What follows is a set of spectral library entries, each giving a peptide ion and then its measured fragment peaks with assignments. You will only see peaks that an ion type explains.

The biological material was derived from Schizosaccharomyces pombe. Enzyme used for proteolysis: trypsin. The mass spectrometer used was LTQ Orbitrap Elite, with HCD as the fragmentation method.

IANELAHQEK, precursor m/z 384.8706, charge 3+
129.1016 3 y1-H2O
130.0856 2 y1-NH3
147.1126 5 y1
157.1331 22 a2
158.0922 2 AN-CO internal
185.1281 13 b2
186.0868 14 AN internal
209.1028 1 AH internal
216.0978 5 NE-CO internal
226.0824 4 NE-H2O internal
244.0923 10 NE internal
258.1449 2 y2-H2O
266.1244 2 HQ internal
271.1400 2 y4²⁺
276.1547 2 y2
306.6590 2 y5²⁺
315.1292 13 ANE internal
357.1777 3 NEL internal
363.1986 4 y6²⁺
387.1859 3 y3-NH3
404.2143 6 y3
411.1859 2 b4-NH3
418.7167 8 y7-H2O²⁺
427.7206 9 y7²⁺
428.2164 8 b4
466.2045 2 AHQE internal
476.2293 8 y8-NH3²⁺
484.7424 45 y8²⁺
511.2566 4 y9-H2O²⁺
511.7489 15 y9-NH3²⁺
520.2607 100 y9²⁺
541.2694 14 y4
594.2928 1 y5-H2O
612.3091 26 y5
725.3923 22 y6
854.4369 12 y7
Conf.: 0.99

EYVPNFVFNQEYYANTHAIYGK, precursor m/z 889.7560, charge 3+
120.0802 5 Imm-F
136.0751 10 Imm-Y
204.1345 6 y2
265.1178 41 a2
275.1024 15 b2-H2O
293.1128 100 b2
359.1711 14 PNF internal
367.1979 16 y3
374.1705 5 b3-H2O
392.1810 17 b3
394.2124 15 FVF internal
458.2402 12 VPNF internal
480.2834 4 y4
551.3176 5 y5
605.3099 4 PNFVF internal
688.3735 5 y6
759.3625 22 y19³⁺
903.4637 7 y8
909.9249 13 y15²⁺
910.4262 28 y15²⁺ M+1
959.4586 11 y16²⁺
959.9624 20 y16²⁺ M+1
974.5001 8 y9
1130.0239 7 y19-NH3²⁺
1137.5690 6 y10
1138.5490 50 y19²⁺
1300.6309 6 y11
1301.6273 7 y11 M+1
1429.6604 5 y12
1430.6697 7 y12 M+1
Conf.: 0.99